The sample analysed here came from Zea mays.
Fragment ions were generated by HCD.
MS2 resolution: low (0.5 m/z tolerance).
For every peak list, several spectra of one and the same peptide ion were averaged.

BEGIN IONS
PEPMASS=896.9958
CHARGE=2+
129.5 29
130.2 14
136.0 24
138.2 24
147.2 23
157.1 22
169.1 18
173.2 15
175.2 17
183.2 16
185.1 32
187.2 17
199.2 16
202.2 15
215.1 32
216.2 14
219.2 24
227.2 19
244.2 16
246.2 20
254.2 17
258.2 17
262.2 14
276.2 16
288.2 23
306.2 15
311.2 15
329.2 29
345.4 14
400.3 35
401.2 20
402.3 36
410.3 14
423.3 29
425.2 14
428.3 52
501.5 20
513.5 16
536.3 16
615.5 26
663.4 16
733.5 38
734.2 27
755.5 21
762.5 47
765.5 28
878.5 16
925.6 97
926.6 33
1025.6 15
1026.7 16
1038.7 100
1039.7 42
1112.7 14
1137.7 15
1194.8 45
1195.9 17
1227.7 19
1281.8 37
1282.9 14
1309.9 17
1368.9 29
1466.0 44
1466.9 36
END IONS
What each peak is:
147.2  y1
246.2  y2
345.4  y3
402.3  y4
501.5  y5
615.5  y6
762.5  y7
925.6  y8
1038.7  y9
1137.7  y10
1194.8  y11
1281.8  y12
1368.9  y13
1466.0  y14
733.5  y14++
215.1  b2
425.2  b4
755.5  b8
130.2  y1-NH3
187.2  a2
136.0  immonium Y
926.6  y8 isotope
1039.7  y9 isotope
1195.9  y11 isotope
1282.9  y12 isotope
1466.9  y14 isotope
Match: VDIPSSGVIYFNVGVVK
Chance of being right: 99%
Chemical formula: C84H133N19O24
Monoisotopic mass: 1791.9771 Da
Explained intensity: 53%
Order taken from the database: V1-D2